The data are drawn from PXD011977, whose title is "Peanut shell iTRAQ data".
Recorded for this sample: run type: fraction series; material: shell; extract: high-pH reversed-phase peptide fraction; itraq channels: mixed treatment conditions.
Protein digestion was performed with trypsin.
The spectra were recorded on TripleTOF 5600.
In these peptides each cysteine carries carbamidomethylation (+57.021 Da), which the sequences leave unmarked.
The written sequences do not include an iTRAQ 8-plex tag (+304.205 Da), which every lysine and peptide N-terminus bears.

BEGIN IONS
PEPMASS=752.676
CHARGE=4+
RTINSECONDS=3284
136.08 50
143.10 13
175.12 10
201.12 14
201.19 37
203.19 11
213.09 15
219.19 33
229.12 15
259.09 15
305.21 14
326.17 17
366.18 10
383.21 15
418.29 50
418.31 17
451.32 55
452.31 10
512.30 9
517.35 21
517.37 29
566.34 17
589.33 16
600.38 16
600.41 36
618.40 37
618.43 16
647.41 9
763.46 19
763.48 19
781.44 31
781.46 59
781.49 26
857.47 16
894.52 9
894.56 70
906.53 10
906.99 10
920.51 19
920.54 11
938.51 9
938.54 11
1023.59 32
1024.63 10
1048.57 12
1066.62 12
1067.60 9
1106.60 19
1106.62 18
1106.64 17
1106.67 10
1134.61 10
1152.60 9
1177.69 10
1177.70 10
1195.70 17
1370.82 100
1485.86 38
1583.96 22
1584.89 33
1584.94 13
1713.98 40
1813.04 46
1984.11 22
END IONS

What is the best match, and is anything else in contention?
1. LVTYLETAVEVDPERPVLIDK [very strong]

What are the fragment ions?
y1 = 451.32; y2 = 566.34; y9 = 1370.82; y10 = 1485.86; y11 = 1584.94; y12 = 1713.98; y13 = 1813.04; b1 = 418.29; b2 = 517.37; b3 = 618.40; b4 = 781.49; b5 = 894.56; b6 = 1023.59; b8 = 1195.70; y16-H2O 2+ = 1048.57; b3-H2O = 600.41; b4-H2O = 763.46; b7-H2O = 1106.64; b8-H2O = 1177.69; VT internal = 201.12; DP internal = 213.09; Imm-Y = 136.08

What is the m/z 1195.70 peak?
The peak at m/z 1195.70 is b8: the first 8 residues (LVTYLETA), charge 1+.

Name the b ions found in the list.
b1, b2, b3, b4, b5, b6 and b8.